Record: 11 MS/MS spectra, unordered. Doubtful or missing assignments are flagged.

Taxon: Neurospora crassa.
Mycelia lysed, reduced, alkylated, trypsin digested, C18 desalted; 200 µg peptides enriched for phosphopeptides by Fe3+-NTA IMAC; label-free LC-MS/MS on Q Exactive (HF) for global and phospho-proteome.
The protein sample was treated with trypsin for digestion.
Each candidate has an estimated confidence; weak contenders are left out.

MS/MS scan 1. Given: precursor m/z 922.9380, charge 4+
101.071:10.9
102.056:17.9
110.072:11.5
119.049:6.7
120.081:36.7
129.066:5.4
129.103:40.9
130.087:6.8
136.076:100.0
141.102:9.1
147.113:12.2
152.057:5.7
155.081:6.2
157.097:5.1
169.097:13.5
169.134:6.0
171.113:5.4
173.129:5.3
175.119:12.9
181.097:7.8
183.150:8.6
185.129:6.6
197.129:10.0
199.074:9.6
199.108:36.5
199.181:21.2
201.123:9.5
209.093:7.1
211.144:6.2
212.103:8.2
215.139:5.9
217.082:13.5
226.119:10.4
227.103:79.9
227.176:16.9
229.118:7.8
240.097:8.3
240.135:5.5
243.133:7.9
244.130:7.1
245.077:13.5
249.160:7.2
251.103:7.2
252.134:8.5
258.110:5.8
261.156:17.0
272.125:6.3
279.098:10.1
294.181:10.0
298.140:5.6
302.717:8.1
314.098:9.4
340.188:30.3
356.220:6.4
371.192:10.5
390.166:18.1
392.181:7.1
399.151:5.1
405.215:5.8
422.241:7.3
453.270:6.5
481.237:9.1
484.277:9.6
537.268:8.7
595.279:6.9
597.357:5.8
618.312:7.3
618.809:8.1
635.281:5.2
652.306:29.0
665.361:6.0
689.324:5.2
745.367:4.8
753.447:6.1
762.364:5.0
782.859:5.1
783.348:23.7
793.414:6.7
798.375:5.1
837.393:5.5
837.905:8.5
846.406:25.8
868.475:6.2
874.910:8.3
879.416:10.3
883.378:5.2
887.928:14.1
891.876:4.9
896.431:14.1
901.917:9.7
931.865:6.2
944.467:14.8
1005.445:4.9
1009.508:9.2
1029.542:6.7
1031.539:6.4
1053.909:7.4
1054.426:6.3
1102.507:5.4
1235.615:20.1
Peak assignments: 101.07 imm Q, 102.06 imm E, 110.07 imm H, 120.08 imm F, 129.10 y1-18, 130.09 y1-17, 136.08 imm Y, 147.11 y1, 199.18 a2, 227.18 b2, 272.13 internal GVD, 294.18 y2, 356.22 b3, 371.19 internal LEQ, 392.18 internal DYI, 399.15 internal PADD, 405.22 y3-17, 422.24 y3, 484.28 b4, 537.27 y4, 597.36 b5, 665.36 y5, 753.45 b7, 762.36 y12(2+), 793.41 y6, 837.39 y14-18(2+), 837.91 y14-17(2+), 846.41 y14(2+), 868.48 b8, 887.93 y15-98(2+), 944.47 y16-98(2+), 1029.54 y8, 1031.54 b9
Peptide matches:
#1 ILEQLGVDYIDESEVLT(ph)PADDTYHVQKDQFK 0.99
Error: -0.1 ppm
Taxon: Neurospora crassa

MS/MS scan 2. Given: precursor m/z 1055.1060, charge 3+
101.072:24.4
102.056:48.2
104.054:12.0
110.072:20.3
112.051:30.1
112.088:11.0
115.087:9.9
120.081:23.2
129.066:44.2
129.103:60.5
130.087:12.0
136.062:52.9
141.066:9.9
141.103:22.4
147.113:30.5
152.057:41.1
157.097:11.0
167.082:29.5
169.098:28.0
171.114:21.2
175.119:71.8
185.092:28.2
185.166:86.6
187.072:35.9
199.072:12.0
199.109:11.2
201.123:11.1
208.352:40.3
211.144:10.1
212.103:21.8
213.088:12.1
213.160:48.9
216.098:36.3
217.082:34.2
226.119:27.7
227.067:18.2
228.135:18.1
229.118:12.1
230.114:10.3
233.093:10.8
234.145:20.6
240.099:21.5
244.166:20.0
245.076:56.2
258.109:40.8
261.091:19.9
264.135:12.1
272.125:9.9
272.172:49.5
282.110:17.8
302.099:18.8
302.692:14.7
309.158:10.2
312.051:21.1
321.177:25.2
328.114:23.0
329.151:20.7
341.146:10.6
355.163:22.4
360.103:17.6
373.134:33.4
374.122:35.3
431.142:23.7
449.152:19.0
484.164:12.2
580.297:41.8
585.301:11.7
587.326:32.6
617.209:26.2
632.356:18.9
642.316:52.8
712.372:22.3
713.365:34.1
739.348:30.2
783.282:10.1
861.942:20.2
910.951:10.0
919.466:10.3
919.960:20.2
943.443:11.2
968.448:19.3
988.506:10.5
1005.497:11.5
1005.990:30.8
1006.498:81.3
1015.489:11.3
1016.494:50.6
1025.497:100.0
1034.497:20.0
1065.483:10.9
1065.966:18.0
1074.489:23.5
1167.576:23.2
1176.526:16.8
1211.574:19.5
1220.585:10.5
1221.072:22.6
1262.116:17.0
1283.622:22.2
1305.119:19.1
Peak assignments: 101.07 a2, 102.06 imm E, 110.07 imm H, 112.09 imm R-17, 129.07 b2, 129.10 y1-18, 130.09 y1-17, 147.11 y1, 230.11 a3, 234.15 y2, 240.10 b3-18, 258.11 b3, 321.18 y3, 373.13 b4, 484.16 b5-18, 580.30 y6, 617.21 b6, 968.45 y18-98(2+), 1006.50 y10, 1074.49 y20-98(2+)
Peptide matches:
#1 AGEDEDTTVPDDASIRS(ph)HT(ph)PLTDSTASSK 0.50
#2 AGEDEDTTVPDDAS(ph)IRSHT(ph)PLTDSTASSK 0.30
#3 AGEDEDTTVPDDAS(ph)IRS(ph)HTPLTDSTASSK 0.05
Taxon: Neurospora crassa

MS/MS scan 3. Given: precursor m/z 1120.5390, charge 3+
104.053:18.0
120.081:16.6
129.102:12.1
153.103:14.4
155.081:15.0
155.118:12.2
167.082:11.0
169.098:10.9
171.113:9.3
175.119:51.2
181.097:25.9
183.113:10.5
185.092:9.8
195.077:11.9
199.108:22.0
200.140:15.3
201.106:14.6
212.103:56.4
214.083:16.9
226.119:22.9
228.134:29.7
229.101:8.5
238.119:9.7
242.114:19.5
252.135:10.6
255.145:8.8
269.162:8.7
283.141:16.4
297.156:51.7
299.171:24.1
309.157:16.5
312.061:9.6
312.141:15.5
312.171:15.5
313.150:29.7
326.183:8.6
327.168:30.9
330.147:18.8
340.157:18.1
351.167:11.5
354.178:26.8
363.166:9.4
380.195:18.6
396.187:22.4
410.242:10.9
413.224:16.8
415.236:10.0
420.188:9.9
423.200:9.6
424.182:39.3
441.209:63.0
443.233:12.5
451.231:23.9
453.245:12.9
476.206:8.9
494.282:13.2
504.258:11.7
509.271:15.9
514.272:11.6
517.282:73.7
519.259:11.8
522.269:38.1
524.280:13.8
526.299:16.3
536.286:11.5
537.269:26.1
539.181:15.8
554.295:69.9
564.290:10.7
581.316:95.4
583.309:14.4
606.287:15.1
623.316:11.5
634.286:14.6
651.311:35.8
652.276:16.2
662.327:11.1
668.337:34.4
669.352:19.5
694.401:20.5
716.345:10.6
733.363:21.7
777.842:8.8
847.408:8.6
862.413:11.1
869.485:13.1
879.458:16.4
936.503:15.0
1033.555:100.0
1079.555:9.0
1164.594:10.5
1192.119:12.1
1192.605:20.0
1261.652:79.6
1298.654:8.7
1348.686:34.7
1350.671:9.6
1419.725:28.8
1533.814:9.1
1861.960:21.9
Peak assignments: 104.05 imm M, 155.08 internal GP, 167.08 internal SP-18, 169.10 internal PA, 171.11 internal PT-28, 175.12 y1, 181.10 internal PT-18, 185.09 internal SP, 199.11 internal PT, 200.14 internal LN-28, 201.11 internal PM-28, 212.10 internal NP, 214.08 b3-98, 226.12 internal PAG, 228.13 internal LN, 229.10 internal PM, 283.14 internal NPA, 297.16 internal PGAA, 299.17 internal GQL, 309.16 internal PNP, 312.06 b3, 312.14 internal PTM-18, 327.17 b4-98, 330.15 internal PTM, 380.20 internal PNPA, 410.24 internal QLPA, 413.22 y3, 423.20 internal NPNP, 441.21 b5-98, 443.23 internal PTMI, 451.23 internal PAGPGA, 453.25 internal PGGQL, 514.27 internal PTMIA, 517.28 y10(2+), 539.18 b5, 554.30 b6-98, 564.29 y5-17, 581.32 y5, 652.28 b6, 668.34 b7-98, 694.40 y6, 936.50 y9, 1033.56 y10, 1079.56 y22(2+), 1164.59 y11, 1192.12 y25(2+), 1261.65 y12, 1348.69 y13, 1419.73 y14, 1861.96 y18
Peptide matches:
#1 S(ph)GSLNINPNPAGPGAAPTMIASPMPGGQLPATHR 0.50
#2 SGS(ph)LNINPNPAGPGAAPTMIASPMPGGQLPATHR 0.50
Taxon: Neurospora crassa

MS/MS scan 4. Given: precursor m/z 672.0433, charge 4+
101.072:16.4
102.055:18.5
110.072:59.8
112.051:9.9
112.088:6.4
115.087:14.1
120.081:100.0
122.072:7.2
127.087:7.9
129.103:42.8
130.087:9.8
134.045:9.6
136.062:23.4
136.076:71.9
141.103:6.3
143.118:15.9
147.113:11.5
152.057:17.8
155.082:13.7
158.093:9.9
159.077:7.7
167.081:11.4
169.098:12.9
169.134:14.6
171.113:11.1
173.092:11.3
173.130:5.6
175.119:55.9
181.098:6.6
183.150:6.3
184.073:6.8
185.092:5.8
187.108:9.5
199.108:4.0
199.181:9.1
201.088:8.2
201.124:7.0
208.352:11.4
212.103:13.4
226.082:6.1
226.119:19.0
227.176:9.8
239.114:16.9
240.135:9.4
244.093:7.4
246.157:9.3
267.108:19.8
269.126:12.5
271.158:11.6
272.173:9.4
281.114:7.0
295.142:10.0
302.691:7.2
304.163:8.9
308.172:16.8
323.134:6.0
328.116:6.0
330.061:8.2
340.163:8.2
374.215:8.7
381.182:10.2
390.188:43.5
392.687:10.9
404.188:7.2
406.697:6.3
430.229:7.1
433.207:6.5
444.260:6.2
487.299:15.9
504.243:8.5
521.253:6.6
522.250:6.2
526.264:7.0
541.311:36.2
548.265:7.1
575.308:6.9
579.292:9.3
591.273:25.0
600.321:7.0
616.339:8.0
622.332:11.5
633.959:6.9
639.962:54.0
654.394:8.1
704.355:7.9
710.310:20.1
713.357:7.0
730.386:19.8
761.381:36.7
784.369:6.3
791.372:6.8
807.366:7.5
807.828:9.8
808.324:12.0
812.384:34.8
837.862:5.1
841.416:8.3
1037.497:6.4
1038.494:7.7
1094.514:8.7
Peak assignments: 102.06 imm E, 110.07 imm H, 112.09 imm R-17, 143.12 a2, 158.09 y1-17, 171.11 b2, 175.12 y1, 304.16 y2, 308.17 b3, 433.21 y3, 504.24 y4, 591.27 y5, 704.36 y6, 761.38 y7, 807.83 b16-98(2+), 808.32 b16-98(2+) iso1
Peptide matches:
#1 AVHVDS(ph)NGSGHDPDDELVGLSAEER 0.55
#2 AVHVDSNGS(ph)GHDPDDELVGLSAEER 0.30
Taxon: Neurospora crassa

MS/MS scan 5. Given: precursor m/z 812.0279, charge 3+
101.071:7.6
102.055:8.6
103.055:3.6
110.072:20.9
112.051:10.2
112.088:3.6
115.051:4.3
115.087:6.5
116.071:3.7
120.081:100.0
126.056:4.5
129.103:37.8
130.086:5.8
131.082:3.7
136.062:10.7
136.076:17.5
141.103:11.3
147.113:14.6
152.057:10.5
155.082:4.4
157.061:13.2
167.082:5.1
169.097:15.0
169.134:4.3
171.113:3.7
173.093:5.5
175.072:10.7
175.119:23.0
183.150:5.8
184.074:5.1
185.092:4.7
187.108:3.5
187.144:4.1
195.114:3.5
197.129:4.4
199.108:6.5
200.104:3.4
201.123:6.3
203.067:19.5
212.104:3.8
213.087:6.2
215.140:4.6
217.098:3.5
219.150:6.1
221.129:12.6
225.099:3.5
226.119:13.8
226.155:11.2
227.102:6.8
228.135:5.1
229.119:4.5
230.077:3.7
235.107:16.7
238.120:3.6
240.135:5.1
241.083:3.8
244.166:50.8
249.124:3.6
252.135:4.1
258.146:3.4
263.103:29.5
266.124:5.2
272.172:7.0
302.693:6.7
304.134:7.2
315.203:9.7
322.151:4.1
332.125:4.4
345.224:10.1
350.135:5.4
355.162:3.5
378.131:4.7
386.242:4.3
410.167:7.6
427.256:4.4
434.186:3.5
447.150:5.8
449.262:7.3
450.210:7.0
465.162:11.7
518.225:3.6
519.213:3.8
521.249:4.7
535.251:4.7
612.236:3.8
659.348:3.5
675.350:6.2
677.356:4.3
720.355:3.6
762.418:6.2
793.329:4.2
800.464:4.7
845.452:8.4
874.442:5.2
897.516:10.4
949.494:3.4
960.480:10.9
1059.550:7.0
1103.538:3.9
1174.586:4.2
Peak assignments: 101.07 imm Q, 112.09 imm R-17, 120.08 imm F, 175.12 y1, 230.08 b2, 345.22 y3, 449.26 y9(2+), 800.46 y8, 897.52 y9
Peptide matches:
#1 NDTFS(ph)SMTSNFPQPPSASLVAR 0.20
#2 NDT(ph)FSSMTSNFPQPPSASLVAR 0.20
#3 NDTFSS(ph)MTSNFPQPPSASLVAR 0.10
#4 NDTFSSMTS(ph)NFPQPPSASLVAR 0.05

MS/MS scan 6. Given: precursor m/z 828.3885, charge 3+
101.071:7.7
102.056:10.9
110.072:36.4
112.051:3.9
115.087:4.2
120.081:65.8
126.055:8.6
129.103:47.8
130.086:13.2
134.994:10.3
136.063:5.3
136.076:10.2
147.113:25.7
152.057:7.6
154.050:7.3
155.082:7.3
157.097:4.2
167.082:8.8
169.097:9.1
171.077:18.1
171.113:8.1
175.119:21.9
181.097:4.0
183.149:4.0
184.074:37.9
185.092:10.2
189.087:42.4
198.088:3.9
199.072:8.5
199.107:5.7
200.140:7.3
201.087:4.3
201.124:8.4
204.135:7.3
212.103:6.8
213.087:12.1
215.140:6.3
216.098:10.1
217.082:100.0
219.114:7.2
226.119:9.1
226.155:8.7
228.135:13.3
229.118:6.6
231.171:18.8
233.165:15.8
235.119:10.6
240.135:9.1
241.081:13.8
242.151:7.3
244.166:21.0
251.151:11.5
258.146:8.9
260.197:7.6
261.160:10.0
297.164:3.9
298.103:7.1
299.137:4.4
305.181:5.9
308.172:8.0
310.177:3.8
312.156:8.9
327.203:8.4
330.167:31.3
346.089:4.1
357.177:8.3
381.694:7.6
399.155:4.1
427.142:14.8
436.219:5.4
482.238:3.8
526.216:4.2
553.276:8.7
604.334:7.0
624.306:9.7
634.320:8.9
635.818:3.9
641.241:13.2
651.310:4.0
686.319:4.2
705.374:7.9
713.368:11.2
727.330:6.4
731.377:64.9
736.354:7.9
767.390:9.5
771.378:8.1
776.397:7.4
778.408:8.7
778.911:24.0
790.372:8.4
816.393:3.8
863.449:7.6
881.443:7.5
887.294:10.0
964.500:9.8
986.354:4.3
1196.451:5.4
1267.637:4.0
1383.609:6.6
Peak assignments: 102.06 imm E, 110.07 imm H, 120.08 imm F, 129.10 y1-18, 130.09 y1-17, 147.11 y1, 189.09 a2, 199.07 b2-18, 200.14 y2-18, 201.12 y2-17, 217.08 b2, 240.14 internal SAV-18, 258.15 internal SAV, 305.18 y3, 308.17 internal AVH, 312.16 b3-18, 330.17 b3, 436.22 y4, 634.32 y6, 713.37 y7-18, 731.38 y7, 1383.61 y13
Peptide matches:
#1 SELFAASSAVHPTTAT(ph)TPPTMSAK 0.30
#2 SELFAASSAVHPTT(ph)ATTPPTMSAK 0.25
#3 SELFAASSAVHPTTATT(ph)PPTMSAK 0.20
#4 SELFAASSAVHPT(ph)TATTPPTMSAK 0.10
Taxon: Neurospora crassa

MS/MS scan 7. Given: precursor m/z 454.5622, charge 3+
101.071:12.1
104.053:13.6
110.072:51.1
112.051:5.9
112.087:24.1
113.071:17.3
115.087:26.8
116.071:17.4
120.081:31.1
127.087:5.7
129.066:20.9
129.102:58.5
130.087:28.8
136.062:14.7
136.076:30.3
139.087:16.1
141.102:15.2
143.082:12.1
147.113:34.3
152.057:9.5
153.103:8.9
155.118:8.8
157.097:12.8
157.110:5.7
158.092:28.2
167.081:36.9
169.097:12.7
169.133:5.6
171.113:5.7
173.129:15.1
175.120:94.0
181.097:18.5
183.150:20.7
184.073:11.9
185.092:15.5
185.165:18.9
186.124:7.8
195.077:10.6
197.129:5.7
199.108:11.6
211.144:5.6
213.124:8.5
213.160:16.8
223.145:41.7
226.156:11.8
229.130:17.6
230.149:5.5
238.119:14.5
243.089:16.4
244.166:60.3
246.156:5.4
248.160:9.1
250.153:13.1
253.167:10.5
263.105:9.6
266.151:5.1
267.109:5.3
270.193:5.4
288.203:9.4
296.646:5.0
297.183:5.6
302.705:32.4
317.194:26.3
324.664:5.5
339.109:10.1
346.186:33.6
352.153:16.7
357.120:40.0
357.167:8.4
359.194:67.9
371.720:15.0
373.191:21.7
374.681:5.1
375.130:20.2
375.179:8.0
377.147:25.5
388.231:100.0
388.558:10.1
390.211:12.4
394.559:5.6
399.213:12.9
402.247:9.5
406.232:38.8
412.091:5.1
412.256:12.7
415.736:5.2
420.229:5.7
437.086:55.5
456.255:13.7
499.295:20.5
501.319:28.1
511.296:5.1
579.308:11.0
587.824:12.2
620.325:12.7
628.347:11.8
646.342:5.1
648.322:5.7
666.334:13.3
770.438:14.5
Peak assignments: 101.07 a2, 112.09 imm R-17, 129.07 b2, 157.11 y1-18, 158.09 a3, 175.12 y1, 229.13 y2-17, 246.16 y2, 317.19 y3, 388.23 y4, 399.21 b5, 501.32 y5, 579.31 b7-18, 666.33 b8-98
Peptide matches:
#1 AGGRGPTS(ph)PIAAAR 0.75
#2 AGGRGPT(ph)SPIAAAR 0.25
Taxon: Neurospora crassa

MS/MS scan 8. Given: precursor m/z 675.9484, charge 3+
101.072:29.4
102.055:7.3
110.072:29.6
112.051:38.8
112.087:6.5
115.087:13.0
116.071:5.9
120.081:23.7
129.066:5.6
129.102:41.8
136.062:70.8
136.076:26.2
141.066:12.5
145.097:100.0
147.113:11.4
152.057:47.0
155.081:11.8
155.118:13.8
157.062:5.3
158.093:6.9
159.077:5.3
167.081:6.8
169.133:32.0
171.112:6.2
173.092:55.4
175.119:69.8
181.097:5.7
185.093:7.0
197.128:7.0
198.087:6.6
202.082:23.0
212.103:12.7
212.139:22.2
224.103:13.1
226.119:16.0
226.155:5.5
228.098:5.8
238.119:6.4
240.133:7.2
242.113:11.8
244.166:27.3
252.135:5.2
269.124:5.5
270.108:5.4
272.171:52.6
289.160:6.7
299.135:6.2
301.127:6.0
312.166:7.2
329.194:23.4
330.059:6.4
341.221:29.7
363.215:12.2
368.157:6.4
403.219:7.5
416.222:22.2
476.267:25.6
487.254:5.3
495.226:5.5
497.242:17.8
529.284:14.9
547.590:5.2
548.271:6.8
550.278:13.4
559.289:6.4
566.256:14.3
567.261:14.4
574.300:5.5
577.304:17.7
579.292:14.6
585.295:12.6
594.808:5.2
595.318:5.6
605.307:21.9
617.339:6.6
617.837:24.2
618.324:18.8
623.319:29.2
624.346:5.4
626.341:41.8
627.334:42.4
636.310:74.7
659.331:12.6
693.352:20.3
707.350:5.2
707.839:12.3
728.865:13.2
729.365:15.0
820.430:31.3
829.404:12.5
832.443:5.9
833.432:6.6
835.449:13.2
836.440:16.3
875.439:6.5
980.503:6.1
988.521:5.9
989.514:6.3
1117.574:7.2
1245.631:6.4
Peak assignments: 102.06 imm E, 112.09 imm R-17, 145.10 a2, 155.08 b2-18, 158.09 y1-17, 173.09 b2, 175.12 y1, 242.11 b3-18, 476.27 y4, 559.29 y10-98(2+), 594.81 y11-98(2+), 605.31 y5, 623.32 y12-98(2+), 820.43 y7, 988.52 y9-98, 1117.57 y10-98, 1245.63 y12-98
Peptide matches:
#1 TASNAS(ph)AGAES(ph)VSKEGMIR 0.70
#2 TAS(ph)NASAGAES(ph)VSKEGMIR 0.30
Taxon: Neurospora crassa

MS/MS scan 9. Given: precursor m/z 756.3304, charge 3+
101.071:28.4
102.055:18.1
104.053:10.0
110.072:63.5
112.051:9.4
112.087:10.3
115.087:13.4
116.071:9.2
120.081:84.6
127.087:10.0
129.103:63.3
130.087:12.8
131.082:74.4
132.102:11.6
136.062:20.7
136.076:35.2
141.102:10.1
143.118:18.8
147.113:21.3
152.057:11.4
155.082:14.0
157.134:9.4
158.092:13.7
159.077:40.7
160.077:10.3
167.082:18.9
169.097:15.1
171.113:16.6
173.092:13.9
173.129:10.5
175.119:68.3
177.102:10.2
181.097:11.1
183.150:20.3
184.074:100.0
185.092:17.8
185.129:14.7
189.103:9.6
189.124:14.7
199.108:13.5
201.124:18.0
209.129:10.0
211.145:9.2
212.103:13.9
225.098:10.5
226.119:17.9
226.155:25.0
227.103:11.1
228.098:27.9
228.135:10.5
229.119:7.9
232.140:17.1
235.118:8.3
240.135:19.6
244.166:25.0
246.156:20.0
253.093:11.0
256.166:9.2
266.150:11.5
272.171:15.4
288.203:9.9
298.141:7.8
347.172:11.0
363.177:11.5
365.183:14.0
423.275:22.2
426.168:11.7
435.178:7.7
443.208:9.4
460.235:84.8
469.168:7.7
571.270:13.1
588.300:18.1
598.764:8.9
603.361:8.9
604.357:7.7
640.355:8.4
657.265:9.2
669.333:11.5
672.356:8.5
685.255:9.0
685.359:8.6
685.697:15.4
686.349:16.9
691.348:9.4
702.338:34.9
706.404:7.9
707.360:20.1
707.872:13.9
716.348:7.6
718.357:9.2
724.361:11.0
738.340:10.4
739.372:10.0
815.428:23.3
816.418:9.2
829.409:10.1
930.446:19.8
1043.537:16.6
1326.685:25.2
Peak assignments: 101.07 imm Q, 104.05 imm M, 110.07 imm H, 112.09 imm R-17, 120.08 imm F, 131.08 a2, 158.09 y1-17, 159.08 b2, 175.12 y1, 228.10 b3-98, 232.14 y2, 363.18 y3, 443.21 y4-17, 460.24 y4, 469.17 internal TDDH, 571.27 y5-17, 588.30 y5, 702.34 y6, 815.43 y7, 930.45 y8, 1043.54 y9, 1326.69 y12
Peptide matches:
#1 SAS(ph)FTDDHPSVLDLNQPMGR 0.45
#2 SASFT(ph)DDHPSVLDLNQPMGR 0.35
#3 SASFTDDHPS(ph)VLDLNQPMGR 0.10
Taxon: Neurospora crassa

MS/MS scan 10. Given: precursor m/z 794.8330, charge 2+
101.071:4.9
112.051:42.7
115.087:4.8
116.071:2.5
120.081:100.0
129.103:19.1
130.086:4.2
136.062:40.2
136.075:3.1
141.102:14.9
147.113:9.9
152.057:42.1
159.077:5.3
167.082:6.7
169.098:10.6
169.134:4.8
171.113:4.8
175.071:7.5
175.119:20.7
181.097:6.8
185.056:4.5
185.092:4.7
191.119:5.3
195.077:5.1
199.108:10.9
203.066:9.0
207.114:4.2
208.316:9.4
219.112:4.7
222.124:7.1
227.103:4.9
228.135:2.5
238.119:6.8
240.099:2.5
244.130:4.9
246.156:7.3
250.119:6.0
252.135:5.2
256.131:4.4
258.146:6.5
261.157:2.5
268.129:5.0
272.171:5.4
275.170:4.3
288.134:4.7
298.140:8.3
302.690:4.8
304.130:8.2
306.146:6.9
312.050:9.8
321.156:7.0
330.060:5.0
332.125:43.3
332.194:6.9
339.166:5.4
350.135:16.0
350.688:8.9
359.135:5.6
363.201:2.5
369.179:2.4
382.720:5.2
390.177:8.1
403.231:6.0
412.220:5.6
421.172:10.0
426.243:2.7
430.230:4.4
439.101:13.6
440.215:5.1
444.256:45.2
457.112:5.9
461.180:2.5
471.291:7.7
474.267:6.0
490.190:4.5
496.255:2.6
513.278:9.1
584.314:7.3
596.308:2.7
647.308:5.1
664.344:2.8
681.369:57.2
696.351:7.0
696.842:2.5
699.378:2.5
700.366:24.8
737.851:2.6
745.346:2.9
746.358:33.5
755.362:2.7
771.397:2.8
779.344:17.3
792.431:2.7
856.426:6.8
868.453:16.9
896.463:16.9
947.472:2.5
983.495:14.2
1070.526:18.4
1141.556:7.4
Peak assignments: 120.08 imm F, 141.10 internal PA-28, 159.08 internal AS, 169.10 internal PA, 171.11 internal PT-28, 175.07 a2, 175.12 y1, 181.10 internal PT-18, 185.06 b2-18, 191.12 internal FA-28, 199.11 internal PT, 203.07 b2, 219.11 internal FA, 246.16 y2, 288.13 internal SFA-18, 306.15 internal SFA, 332.13 b3-18, 350.14 b3, 390.18 y7(2+), 421.17 b4, 426.24 y4-18, 444.26 y4, 490.19 b5-18, 513.28 y5-98, 584.31 y6-98, 681.37 y7-98, 779.34 y7, 896.46 y9-98, 983.50 y10-98, 1070.53 y11-98, 1141.56 y12-98
Peptide matches:
#1 DSFASSTNPAS(ph)PTAR 0.99
Error: -3.3 ppm
Taxon: Neurospora crassa

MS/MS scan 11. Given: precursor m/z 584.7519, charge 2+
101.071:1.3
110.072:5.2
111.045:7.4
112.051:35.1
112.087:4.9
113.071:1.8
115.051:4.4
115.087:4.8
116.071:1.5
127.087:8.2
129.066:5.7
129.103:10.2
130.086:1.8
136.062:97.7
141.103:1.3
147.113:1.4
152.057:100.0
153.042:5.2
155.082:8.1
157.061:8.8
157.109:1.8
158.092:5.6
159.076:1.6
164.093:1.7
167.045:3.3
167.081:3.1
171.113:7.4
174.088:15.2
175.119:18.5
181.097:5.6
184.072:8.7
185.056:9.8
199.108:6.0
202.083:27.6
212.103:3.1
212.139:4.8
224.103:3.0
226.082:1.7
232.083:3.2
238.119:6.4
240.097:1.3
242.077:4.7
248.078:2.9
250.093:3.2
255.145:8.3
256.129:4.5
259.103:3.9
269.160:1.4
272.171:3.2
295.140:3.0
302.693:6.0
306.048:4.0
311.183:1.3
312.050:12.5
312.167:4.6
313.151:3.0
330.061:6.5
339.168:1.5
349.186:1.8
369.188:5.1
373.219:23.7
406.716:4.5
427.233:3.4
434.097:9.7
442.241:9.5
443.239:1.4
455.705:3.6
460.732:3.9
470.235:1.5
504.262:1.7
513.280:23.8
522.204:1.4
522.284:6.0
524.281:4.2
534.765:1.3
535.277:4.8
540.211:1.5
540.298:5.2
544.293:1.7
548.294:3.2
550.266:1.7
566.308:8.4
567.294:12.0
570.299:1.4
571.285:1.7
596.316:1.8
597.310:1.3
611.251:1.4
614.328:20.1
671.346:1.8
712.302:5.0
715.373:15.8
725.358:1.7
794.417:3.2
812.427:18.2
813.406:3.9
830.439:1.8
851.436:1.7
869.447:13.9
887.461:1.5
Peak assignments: 112.09 imm R-17, 157.11 y1-18, 158.09 y1-17, 174.09 a2, 175.12 y1, 184.07 b2-18, 185.06 b2-17, 202.08 b2, 238.12 internal GPT-18, 242.08 b3-17, 256.13 internal GPT, 259.10 b3, 373.22 y3, 406.72 y8-98(2+), 442.24 y4-98, 455.71 y8(2+), 513.28 y5-98, 522.20 y4-18, 540.21 y4, 611.25 y5, 614.33 y6-98, 712.30 y6, 715.37 y7-98, 812.43 y8-98, 869.45 y9-98
Peptide matches:
#1 NSGPTTAS(ph)PTR 0.98
Error: -2.5 ppm
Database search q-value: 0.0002
Taxon: Neurospora crassa